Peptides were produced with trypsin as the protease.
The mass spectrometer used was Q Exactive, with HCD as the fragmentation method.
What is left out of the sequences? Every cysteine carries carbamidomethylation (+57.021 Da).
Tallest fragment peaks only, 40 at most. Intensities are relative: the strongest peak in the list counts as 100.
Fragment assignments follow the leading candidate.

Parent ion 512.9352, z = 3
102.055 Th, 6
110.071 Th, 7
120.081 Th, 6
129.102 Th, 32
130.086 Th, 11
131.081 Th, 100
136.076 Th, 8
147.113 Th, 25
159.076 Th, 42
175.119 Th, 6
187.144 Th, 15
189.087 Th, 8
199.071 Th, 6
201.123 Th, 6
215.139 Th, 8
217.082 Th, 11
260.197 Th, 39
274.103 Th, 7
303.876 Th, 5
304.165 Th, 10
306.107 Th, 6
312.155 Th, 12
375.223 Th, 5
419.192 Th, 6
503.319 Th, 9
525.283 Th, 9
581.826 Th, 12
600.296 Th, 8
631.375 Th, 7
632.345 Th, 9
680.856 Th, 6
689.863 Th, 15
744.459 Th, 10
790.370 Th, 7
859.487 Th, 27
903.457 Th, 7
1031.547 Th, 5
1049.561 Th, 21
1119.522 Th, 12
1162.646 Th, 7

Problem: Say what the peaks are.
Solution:
147.11  y(1) +K
260.20  y(2) +L
375.22  y(3) +D
503.32  y(4) +K
631.38  y(5) +Q
744.46  y(6) +I
859.49  y(7) +D
1049.56  y(8) +W[Trp->Kynurenin]
525.28  y(8)²⁺
1162.65  y(9) +L
581.83  y(9)²⁺
632.35  y(10)²⁺ +T
689.86  y(11)²⁺ +D
159.08  b(2) +SA
274.10  b(3) +D
129.10  y(1)-H2O
130.09  y(1)-NH3
1031.55  y(8)-H2O
680.86  y(11)-H2O²⁺
131.08  a(2)
187.14  internal-TL-CO
189.09  internal-DT-CO
199.07  internal-DT-H2O
215.14  internal-TL
217.08  internal-DT
304.17  internal-LW[Trp->Kynurenin]
306.11  internal-W[Trp->Kynurenin]D
419.19  internal-LW[Trp->Kynurenin]D

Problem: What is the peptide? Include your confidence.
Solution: SADTLW[Trp->Kynurenin]DIQKDLK
Probability correct: 90%

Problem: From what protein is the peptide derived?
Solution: L-lactate dehydrogenase B chain (LDHB, P07195), residues 320 to 332.